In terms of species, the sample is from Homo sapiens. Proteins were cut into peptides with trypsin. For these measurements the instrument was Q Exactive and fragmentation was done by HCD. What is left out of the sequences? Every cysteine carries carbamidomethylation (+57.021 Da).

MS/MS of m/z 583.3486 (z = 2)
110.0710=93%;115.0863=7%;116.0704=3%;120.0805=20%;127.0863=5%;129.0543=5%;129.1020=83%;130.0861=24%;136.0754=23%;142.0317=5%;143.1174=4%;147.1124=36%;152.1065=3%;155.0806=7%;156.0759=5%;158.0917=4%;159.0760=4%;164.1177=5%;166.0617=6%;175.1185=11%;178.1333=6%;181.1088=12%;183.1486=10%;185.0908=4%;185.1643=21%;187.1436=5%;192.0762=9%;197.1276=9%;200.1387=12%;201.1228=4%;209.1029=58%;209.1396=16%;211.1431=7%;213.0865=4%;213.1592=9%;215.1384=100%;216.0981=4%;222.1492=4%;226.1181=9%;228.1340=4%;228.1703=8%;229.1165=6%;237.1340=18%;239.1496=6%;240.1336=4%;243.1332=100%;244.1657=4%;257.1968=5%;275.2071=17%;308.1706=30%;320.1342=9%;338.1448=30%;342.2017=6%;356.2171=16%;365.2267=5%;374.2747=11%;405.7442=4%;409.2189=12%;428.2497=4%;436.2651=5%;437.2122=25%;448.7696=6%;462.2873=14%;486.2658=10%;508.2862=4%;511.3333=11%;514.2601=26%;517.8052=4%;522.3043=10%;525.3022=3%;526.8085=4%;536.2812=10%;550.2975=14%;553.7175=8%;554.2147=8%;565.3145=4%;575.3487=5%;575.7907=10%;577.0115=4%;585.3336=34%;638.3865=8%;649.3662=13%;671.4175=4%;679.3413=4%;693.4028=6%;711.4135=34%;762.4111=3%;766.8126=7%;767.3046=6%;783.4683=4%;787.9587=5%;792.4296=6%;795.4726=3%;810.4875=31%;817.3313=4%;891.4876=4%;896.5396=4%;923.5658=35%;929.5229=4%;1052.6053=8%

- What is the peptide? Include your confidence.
  LELVEAHVKK, 99%

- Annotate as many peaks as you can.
  a2 = 215.1384, b2 = 243.1332, imm. H = 110.0710, y1-H2O = 129.1020, internal-AH = 209.1029, y1 = 147.1124, y8 = 923.5658, y6 = 711.4135, y7 = 810.4875, internal-EAH = 338.1448, internal-AHV = 308.1706, internal-VEAH = 437.2122, y1-NH3 = 130.0861, internal-LV-CO = 185.1643, internal-HV = 237.1340, y2 = 275.2071, internal-HV-CO = 209.1396, b3 = 356.2171, y8 2+ = 462.2873, internal-AH-CO = 181.1088, y3 = 374.2747, y4 = 511.3333, internal-LV = 213.1592, internal-EAH-H2O = 320.1342, internal-VK = 228.1703, y9 = 1052.6053, y6-H2O = 693.4028, internal-VE = 229.1165, internal-ELV = 342.2017, b7 = 792.4296, y2-H2O = 257.1968, internal-AHVK = 436.2651, internal-HVK = 365.2267, y7 2+ = 405.7442, internal-VE-CO = 201.1228, y9 2+ = 526.8085, y9-H2O 2+ = 517.8052, b8 = 891.4876

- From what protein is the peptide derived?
  SWI/SNF complex subunit SMARCC1 (SMARCC1, Q92922), residues 731 to 740.

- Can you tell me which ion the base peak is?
  m/z 215.1384, ion a2, the first 2 residues (LE), charge 1+, minus CO.

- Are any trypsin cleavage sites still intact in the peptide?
  No cut occurred after K9, so the count is 1.